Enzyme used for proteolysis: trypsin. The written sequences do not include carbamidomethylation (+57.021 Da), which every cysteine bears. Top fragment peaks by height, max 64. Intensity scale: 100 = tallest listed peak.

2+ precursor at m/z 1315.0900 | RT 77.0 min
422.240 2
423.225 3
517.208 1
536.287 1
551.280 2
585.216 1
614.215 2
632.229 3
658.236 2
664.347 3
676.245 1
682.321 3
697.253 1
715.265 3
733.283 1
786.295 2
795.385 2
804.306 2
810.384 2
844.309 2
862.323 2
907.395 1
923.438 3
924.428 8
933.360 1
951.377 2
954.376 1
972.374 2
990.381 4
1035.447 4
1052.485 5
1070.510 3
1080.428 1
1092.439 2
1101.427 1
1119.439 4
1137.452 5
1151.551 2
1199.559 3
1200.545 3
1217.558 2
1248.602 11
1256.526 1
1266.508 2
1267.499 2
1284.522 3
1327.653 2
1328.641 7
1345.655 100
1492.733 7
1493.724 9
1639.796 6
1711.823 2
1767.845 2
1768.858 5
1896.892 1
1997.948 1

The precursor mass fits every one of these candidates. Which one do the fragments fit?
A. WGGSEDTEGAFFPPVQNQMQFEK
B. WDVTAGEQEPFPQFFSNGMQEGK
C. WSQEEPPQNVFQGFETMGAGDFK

A fits best. Matched b and y ions: 21 for A, 0 for B and 0 for C.

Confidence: 99%
Matched peaks: 422.240 is internal PPVQ, 423.225 is y3, 517.208 is b5, 536.287 is internal PPVQN, 551.280 is y4, 614.215 is b6-H2O, 632.229 is b6, 664.347 is internal PPVQNQ, 682.321 is y5, 715.265 is b7-H2O, 733.283 is b7, 810.384 is y6, 844.309 is b8-H2O, 862.323 is b8, 907.395 is y7-NH3, 924.428 is y7, 972.374 is b10-H2O, 990.381 is b10, 1035.447 is y8-NH3, 1052.485 is y8, 1119.439 is b11-H2O, 1137.452 is b11, 1151.551 is y9, 1248.602 is y10, 1256.526 is a12, 1266.508 is b12-H2O, 1284.522 is b12, 1327.653 is y11-H2O, 1328.641 is y11-NH3, 1345.655 is y11, 1492.733 is y12, 1639.796 is y13, 1767.845 is y15, 1768.858 is y15 M+1, 1896.892 is y16, 1997.948 is y17